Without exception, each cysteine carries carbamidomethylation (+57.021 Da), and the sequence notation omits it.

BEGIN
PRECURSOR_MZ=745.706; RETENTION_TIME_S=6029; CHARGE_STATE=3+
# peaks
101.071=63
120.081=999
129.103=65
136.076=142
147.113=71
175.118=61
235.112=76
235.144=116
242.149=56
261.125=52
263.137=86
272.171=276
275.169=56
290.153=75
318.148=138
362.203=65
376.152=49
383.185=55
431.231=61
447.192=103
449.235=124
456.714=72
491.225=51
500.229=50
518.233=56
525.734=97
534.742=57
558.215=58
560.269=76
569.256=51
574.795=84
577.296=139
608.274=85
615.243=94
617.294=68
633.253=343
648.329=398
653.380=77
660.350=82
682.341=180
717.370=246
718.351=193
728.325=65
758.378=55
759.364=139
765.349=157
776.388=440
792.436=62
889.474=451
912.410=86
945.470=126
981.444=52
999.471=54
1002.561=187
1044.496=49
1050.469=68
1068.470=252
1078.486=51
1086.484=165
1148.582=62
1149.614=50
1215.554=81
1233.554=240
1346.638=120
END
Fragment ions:
y1 +K	147.113
y3 +GA	275.169
y4 +S	362.203
y5 +S	449.235
y6 +Q	577.296
y7 +A	648.329
y8 +Q	776.388
y9 +L	889.474
y10 +L	1002.561
b7	765.349
b8(2+) +F	456.714
b9(2+) +S	500.229
b10 +S	1086.484
b11 +F	1233.554
b12 +L	1346.638
y1-18	129.103
y6-17	560.269
y8-18	758.378
y8-17	759.364
b9-18	981.444
b9-18(2+)	491.225
b10-18	1068.470
b10-18(2+)	534.742
b11-18(2+)	608.274
internal LQ	242.149
immonium Q	101.071
immonium F	120.081
Candidates, best first:
- HPLSSQDFSSFLLQAQSSGAK [99%]
Calculated monoisotopic mass: 2234.0968 Da
Intensity explained: 56%
Cleavages seen: 13 of 20
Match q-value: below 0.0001

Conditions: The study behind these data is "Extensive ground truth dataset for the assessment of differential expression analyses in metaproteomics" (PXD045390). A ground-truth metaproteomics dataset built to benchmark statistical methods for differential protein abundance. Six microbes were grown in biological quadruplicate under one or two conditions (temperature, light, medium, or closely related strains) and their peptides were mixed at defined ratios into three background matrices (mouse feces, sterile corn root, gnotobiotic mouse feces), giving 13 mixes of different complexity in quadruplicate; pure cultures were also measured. Digestion: trypsin. Acquisition: HCD on Orbitrap Exploris 480.